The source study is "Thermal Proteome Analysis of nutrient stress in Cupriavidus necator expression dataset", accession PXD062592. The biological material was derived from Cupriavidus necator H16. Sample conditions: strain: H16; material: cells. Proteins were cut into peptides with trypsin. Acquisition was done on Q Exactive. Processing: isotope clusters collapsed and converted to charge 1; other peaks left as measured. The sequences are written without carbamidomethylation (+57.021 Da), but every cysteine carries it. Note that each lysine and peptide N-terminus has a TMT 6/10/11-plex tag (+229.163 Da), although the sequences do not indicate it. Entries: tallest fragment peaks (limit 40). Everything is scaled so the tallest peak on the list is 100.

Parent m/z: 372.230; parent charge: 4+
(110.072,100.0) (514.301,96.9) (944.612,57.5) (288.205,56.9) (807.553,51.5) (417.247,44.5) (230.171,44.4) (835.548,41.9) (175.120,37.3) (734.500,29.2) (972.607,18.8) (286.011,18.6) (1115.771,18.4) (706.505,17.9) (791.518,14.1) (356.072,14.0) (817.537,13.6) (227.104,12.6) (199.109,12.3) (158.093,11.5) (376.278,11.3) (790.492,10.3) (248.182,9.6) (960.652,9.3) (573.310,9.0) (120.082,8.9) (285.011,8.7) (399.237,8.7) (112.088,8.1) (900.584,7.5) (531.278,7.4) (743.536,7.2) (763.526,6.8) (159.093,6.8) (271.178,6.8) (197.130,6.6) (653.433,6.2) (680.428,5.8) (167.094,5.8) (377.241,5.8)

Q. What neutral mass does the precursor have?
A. 1484.891 Da, calculated as (m/z − 1.00728) × 4.

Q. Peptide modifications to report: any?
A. No.

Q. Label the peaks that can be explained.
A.
175.120 → y1
288.205 → y2
417.247 → y3
514.301 → y4
377.241 → b1
734.500 → b2
835.548 → b3
972.607 → b4
158.093 → y1-NH3
271.178 → y2-NH3
399.237 → y3-H2O
817.537 → b3-H2O
706.505 → a2
807.553 → a3
944.612 → a4
199.109 → PE-CO internal
227.104 → PE internal
110.072 → imm. H
112.088 → imm. R-NH3
120.082 → imm. F
230.171 → cleaved tag

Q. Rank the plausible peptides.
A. FKTHPEIR, probability 99%

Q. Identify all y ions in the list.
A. y1, y2, y3 and y4.

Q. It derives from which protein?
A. Electron transfer flavoprotein-ubiquinone oxidoreductase (fixC, Q0KC07), residues 291 to 298.